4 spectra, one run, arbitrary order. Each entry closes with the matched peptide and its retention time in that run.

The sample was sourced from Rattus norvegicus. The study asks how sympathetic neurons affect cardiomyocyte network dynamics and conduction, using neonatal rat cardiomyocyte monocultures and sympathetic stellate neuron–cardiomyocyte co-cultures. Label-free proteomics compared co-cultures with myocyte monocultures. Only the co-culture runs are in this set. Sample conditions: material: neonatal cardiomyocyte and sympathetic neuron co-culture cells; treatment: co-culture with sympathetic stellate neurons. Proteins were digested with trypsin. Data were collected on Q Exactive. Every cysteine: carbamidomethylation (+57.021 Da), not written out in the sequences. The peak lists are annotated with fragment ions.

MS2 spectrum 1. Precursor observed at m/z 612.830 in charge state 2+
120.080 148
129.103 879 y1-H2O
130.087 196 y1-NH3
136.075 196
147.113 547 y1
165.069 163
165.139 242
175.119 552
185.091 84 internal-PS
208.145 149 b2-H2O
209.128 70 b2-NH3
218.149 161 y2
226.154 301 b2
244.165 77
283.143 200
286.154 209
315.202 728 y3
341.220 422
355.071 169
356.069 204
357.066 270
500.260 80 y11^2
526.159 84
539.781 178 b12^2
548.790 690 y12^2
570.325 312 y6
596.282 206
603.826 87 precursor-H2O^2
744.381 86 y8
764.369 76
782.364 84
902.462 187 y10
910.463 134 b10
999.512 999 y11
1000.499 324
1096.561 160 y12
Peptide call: KPPSASSPGTPAK (near certain)
tR = 26.6 min

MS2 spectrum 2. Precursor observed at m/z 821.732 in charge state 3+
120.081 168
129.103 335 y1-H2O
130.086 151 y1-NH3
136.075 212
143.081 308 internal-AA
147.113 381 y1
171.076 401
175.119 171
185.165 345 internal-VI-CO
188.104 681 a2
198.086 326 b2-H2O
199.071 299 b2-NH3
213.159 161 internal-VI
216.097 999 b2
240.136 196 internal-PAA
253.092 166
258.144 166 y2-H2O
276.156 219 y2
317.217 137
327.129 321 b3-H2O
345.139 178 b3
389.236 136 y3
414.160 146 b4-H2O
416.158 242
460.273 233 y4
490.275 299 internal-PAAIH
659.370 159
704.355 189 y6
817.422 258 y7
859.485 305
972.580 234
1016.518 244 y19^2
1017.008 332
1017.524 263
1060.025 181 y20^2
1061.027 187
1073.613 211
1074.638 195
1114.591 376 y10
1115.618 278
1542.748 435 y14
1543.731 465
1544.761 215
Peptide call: NTESPAAIHPCGNPTVIEDALEK (near certain)
tR = 78.5 min

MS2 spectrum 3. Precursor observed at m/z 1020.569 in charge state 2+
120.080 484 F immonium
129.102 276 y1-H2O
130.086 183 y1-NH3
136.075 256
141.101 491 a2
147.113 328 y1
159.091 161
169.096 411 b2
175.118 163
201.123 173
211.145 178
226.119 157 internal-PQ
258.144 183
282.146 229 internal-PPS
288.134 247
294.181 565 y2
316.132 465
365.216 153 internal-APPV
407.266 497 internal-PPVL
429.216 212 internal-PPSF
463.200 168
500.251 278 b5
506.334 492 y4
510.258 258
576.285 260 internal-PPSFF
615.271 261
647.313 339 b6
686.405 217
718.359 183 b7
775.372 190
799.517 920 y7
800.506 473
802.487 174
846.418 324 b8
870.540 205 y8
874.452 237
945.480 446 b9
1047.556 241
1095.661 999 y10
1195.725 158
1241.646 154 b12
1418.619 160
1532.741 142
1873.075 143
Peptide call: APPSFFAQVPQAPPVLVFK (near certain)
tR = 114.2 min

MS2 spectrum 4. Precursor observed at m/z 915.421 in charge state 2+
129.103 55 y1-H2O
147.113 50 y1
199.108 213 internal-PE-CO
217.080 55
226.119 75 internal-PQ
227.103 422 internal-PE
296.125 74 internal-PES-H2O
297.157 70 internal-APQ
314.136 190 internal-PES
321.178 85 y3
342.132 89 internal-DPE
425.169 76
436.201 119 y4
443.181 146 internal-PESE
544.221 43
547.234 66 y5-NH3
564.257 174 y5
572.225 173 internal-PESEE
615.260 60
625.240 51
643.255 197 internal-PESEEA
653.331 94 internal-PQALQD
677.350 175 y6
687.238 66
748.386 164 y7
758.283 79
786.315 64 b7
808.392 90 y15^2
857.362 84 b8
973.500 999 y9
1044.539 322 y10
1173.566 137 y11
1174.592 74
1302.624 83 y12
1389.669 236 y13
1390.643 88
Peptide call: VDPESEEAPQALQDSSK (near certain)
tR = 50.7 min